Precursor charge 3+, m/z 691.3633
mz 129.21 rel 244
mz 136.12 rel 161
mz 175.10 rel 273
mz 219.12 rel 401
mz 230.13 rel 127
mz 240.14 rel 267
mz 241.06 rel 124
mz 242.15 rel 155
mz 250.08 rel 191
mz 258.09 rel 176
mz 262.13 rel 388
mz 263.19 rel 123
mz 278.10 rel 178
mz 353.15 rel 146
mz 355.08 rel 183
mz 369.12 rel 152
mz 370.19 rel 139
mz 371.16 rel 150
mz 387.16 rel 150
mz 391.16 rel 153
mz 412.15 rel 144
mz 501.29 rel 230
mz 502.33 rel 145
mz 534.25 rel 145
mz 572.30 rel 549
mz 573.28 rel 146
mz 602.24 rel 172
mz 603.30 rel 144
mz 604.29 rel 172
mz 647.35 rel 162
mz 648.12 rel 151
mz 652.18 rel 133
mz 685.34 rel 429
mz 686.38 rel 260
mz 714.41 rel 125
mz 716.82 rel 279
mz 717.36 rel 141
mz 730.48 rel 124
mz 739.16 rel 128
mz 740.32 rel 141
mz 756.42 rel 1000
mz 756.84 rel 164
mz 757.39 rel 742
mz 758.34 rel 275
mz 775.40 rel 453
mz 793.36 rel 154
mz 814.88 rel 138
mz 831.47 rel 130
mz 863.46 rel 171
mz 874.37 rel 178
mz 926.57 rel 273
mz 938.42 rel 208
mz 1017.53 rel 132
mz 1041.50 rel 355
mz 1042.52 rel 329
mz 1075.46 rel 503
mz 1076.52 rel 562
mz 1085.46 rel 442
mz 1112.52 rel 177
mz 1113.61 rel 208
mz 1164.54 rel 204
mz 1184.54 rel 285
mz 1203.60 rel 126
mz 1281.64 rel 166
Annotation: y1 175.10, y3 387.16, y4 501.29, y5 572.30, y7 756.42, y9 926.57, y10 1041.50, y11 1112.52, b2 278.10, b3 391.16, b12 1203.60, a2 250.08, b5-H2O or b12++ 602.24, immonium Y 136.12, y5 M+1 573.28
Proposed peptide: NYIDNATPAAN(+0.98)GIAIANLVR - 90% or NYIDN(+0.98)ATPAANGIAIANLVR - 5%
Modifications: deamidation on N11
Error: -0.8 ppm
Species: Trichodesmium erythraeum
Observed mass: 2071.068 Da
Residues whose order the peaks leave open: N1-Y2, D4-A9, A14-I15, L18-V19

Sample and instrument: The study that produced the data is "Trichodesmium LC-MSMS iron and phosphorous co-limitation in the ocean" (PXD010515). In terms of species, the sample is from Trichodesmium erythraeum IMS101. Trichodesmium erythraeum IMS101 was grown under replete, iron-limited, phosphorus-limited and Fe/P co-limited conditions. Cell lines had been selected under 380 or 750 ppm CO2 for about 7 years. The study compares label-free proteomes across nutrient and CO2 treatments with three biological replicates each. Digestion was done with trypsin. Acquisition instrument: Orbitrap Fusion. Fragment tolerance: 0.5 m/z.